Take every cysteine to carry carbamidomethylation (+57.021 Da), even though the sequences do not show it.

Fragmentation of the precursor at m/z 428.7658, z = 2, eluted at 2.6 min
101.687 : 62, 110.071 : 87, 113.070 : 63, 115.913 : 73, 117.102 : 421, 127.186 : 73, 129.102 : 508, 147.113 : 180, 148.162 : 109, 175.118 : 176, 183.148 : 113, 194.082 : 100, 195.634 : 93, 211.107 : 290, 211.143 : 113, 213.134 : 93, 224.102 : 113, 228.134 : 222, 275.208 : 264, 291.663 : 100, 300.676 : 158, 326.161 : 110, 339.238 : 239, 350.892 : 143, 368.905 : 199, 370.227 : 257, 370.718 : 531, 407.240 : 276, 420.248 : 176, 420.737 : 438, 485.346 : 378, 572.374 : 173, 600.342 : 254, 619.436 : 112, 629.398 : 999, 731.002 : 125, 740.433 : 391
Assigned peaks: {"y6": 629.398, "y7-NH3^2": 370.718, "y1-H2O": 129.102, "y7-NH3": 740.433, "y4": 485.346, "b2-NH3": 211.107, "y2": 275.208, "y7-H2O^2": 370.227, "int PLK": 339.238, "b2": 228.134, "y1": 147.113, "y5": 572.374, "int PL": 211.143, "int PL-CO": 183.148}
Best match: VQGSPLKK (secure)
Modified residues: none; Elemental formula: C38H69N11O11; Precursor mass error: -0.9 ppm; Intensity explained: 57%; Bond coverage: 5 of 7; Measured neutral mass: 855.517 Da

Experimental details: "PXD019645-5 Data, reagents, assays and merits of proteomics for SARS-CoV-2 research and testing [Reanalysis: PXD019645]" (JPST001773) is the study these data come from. Digestion: trypsin. Measurements were performed with Orbitrap Fusion Lumos as the instrument.